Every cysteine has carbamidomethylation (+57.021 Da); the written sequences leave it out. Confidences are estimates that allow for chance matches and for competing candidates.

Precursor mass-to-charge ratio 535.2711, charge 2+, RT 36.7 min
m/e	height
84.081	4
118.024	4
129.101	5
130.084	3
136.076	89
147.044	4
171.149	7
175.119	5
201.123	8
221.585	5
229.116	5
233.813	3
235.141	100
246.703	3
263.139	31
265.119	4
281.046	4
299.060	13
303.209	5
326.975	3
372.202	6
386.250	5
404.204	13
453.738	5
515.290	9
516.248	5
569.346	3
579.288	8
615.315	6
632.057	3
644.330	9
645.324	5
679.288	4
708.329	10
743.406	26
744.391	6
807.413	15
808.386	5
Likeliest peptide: YVVEEM(+15.99)RK
Conf.: 0.99
Modified residues: oxidation on M6
Monoisotopic mass: 1068.5274 Da
Matched intensity: 78%
Backbone bonds with an ion: 5 of 7
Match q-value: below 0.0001
Organism: Streptococcus pneumoniae
Order not fixed by the main ion series: E5-M6, R7-K8
Peak identities: 84.081 -> imm(K-NH3), 129.101 -> y1-H2O, 130.084 -> y1-NH3, 136.076 -> imm(Y), 201.123 -> VE-CO internal, 229.116 -> VE internal, 235.141 -> a2, 263.139 -> b2, 303.209 -> y2, 386.250 -> y3-CH4SO, 404.204 -> y6^2, 453.738 -> y7^2, 515.290 -> y4-CH4SO, 579.288 -> y4, 644.330 -> y5-CH4SO, 708.329 -> y5, 743.406 -> y6-CH4SO, 807.413 -> y6

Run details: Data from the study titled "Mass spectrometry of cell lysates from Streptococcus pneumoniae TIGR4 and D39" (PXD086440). Organisms in this study: Streptococcus pneumoniae TIGR4 and Streptococcus pneumoniae D39. Filtered lysates separated on Superdex 75 SEC; fractions 4-5 concentrated (10 kDa cutoff), run on 12% SDS-PAGE, Coomassie-stained bands excised and trypsin-digested; LC-MS/MS on Q Exactive HF. Protease for the digest: trypsin. What were the spectra measured on? Q Exactive HF.